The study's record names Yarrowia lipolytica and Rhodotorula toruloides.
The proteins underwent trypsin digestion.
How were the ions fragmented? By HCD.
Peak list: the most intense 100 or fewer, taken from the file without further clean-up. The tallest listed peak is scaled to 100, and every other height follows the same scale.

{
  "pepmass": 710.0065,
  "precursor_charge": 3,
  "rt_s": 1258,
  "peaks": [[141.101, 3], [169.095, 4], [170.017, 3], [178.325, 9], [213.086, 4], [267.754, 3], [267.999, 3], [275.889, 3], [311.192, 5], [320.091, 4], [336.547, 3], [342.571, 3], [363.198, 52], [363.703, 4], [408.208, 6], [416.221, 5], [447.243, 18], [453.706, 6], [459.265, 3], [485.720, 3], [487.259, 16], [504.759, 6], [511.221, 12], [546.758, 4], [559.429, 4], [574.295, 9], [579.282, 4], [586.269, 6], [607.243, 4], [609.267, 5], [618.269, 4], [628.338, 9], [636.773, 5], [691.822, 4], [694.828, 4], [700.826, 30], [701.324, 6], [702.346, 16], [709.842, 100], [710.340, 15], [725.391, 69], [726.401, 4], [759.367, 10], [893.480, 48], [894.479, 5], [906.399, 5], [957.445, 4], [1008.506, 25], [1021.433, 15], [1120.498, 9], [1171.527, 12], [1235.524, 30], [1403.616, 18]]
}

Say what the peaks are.
| m/z | ion |
|---|---|
| 628.338 | y5 |
| 725.391 | y6 |
| 363.198 | y6^2 |
| 893.480 | y8 |
| 447.243 | y8^2 |
| 1008.506 | y9 |
| 504.759 | y9^2 |
| 416.221 | b4 |
| 487.259 | b5 |
| 574.295 | b6 |
| 702.346 | b7 |
| 759.367 | b8 |
| 906.399 | b9 |
| 453.706 | b9^2 |
| 1021.433 | b10 |
| 511.221 | b10^2 |
| 1120.498 | b11 |
| 1235.524 | b12 |
| 618.269 | b12^2 |
| 1403.616 | b14 |
| 1171.527 | b12-CH4SO |
| 609.267 | b12-H2O^2 |
| 459.265 | a5 |
| 141.101 | int. PA-CO |
| 169.095 | int. PA |
| 213.086 | int. DP |
| 320.091 | int. GM(ox)D |
| 579.282 | int. PPQQQ |
| 363.703 | y6^2 M+1 |
| 726.401 | y6 M+1 |
| 894.479 | y8 M+1 |

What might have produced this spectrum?
RSTAASQGM(ox)DVDPAPPQQQK, high, 99%